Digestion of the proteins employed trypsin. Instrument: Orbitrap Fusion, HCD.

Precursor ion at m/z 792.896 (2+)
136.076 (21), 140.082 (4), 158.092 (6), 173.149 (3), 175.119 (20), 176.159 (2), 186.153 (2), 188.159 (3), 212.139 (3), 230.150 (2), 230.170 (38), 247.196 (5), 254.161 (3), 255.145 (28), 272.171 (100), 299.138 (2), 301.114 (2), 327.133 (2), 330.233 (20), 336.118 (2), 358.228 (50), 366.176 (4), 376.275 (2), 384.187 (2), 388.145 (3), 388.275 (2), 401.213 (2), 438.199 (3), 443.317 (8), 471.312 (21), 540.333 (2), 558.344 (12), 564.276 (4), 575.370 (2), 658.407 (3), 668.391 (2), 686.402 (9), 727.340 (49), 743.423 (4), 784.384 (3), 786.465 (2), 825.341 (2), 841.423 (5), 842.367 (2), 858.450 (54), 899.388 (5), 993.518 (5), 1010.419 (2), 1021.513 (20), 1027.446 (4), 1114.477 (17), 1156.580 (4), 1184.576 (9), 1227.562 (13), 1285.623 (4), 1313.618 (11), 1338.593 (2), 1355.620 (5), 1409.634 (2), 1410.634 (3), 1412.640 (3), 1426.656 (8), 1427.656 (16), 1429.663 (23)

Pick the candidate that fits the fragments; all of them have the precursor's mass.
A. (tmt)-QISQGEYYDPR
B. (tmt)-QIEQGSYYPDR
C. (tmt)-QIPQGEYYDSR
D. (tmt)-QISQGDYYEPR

(D)
For the b and y ions, the match counts are 13 for A, 5 for B, 5 for C and 19 for D.

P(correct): 99%
Labelled peaks:
* 136.076 = imm Y
* 158.092 = y1-NH3
* 175.119 = y1
* 230.170 = intact tag
* 254.161 = y2-H2O
* 255.145 = y2-NH3
* 272.171 = y2
* 299.138 = int. YY-CO
* 301.114 = int. QGD
* 327.133 = int. YY
* 330.233 = a1
* 336.118 = int. GDY
* 358.228 = b1
* 384.187 = y3-NH3
* 388.145 = int. SQGD
* 401.213 = y3
* 443.317 = a2
* 471.312 = b2
* 540.333 = b3-H2O
* 558.344 = b3
* 564.276 = y4
* 658.407 = a4
* 668.391 = b4-H2O
* 686.402 = b4
* 727.340 = y5
* 743.423 = b5
* 784.384 = precursor-NH3++
* 825.341 = y6-NH3
* 841.423 = b6-NH3
* 842.367 = y6
* 858.450 = b6
* 899.388 = y7
* 993.518 = a7
* 1010.419 = y8-NH3
* 1021.513 = b7
* 1027.446 = y8
* 1114.477 = y9
* 1156.580 = a8
* 1184.576 = b8
* 1227.562 = y10
* 1285.623 = a9
* 1313.618 = b9